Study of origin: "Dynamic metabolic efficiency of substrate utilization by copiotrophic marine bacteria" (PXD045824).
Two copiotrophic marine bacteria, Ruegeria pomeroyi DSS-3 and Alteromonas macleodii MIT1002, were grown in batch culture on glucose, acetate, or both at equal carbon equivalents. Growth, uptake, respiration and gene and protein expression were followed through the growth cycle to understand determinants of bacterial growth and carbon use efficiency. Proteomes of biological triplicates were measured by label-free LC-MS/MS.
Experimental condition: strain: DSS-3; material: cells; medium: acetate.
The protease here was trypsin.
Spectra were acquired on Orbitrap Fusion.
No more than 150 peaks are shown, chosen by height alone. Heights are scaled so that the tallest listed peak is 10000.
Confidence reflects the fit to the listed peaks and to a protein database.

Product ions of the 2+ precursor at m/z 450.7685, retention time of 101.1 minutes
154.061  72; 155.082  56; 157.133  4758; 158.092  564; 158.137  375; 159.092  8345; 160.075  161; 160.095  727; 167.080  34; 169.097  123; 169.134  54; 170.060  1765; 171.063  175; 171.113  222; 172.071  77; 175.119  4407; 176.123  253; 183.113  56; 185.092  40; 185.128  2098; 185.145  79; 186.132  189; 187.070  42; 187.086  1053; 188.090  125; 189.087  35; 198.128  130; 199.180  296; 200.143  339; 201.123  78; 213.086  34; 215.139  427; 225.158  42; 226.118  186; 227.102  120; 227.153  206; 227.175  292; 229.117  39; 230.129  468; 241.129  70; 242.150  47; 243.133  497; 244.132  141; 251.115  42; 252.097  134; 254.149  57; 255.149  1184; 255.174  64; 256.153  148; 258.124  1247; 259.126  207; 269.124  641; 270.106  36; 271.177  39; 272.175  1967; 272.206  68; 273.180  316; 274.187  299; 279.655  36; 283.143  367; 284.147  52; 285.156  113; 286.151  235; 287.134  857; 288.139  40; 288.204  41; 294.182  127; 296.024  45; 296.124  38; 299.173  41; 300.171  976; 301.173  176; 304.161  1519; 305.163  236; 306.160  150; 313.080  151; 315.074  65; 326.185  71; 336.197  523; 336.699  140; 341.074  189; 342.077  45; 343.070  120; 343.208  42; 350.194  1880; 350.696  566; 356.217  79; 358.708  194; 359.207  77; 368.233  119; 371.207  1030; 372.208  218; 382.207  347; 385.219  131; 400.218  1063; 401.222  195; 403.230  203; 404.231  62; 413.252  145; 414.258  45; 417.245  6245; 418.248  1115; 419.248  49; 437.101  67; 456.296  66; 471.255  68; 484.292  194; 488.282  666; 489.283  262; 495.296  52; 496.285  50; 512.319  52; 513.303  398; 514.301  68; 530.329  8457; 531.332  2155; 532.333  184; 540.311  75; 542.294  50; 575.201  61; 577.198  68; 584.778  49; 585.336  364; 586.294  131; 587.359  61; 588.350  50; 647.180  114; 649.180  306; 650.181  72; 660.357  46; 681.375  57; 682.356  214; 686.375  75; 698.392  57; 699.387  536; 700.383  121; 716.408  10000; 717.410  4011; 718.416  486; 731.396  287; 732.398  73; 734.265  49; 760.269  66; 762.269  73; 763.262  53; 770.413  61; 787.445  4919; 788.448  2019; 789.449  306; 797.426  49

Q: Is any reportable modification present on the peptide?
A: None.

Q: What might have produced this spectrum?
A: LAWLLER, 0.99

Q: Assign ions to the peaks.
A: y5+ = 716.408, y4+ = 530.329, imm. W = 159.092, y3+ = 417.245, y6+ = 787.445, a2+ = 157.133, y1+ = 175.119, y5+ iso1 = 717.410, y4+ iso1 = 531.332, b2+ = 185.128, y6+ iso1 = 788.448, int. WL-CO = 272.175, y5-NH3++ = 350.194, y2+ = 304.161, int. AW = 258.124, y3+ iso1 = 418.248, y3-NH3+ = 400.218, b3+ = 371.207, int. WL = 300.171, y2-NH3+ = 287.134, imm. W iso1 = 160.095, y5-NH3++ iso1 = 350.696, y1-NH3+ = 158.092, y5-NH3+ = 699.387, int. LE = 243.133, y5+ iso2 = 718.416, int. AW-CO = 230.129, int. LE-CO = 215.139, y4-NH3+ = 513.303, a2+ iso1 = 158.137, int. WL-CO iso1 = 273.180, y6+ iso2 = 789.449, int. LL-CO = 199.180, int. LL = 227.175, y1+ iso1 = 176.123, y2+ iso1 = 305.163, y2-H2O+ = 286.151, b3+ iso1 = 372.208, int. AW iso1 = 259.126, y3-NH3+ iso1 = 401.222, b4+ = 484.292, y5++ = 358.708, b2+ iso1 = 186.132, y4+ iso2 = 532.333, int. WL iso1 = 301.173, int. WLL = 413.252, y6-H2O++ = 385.219, int. LLE = 356.217, y5++ iso1 = 359.207, a4+ = 456.296, y6-NH3+ = 770.413, y5-H2O+ = 698.392, y4-H2O+ = 512.319, int. WLLE = 542.294, y3+ iso2 = 419.248, int. WLL iso1 = 414.258, a3+ = 343.208, y2-NH3+ iso1 = 288.139

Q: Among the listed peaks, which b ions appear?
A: b2, b3 and b4.

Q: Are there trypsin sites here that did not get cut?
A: No missed sites.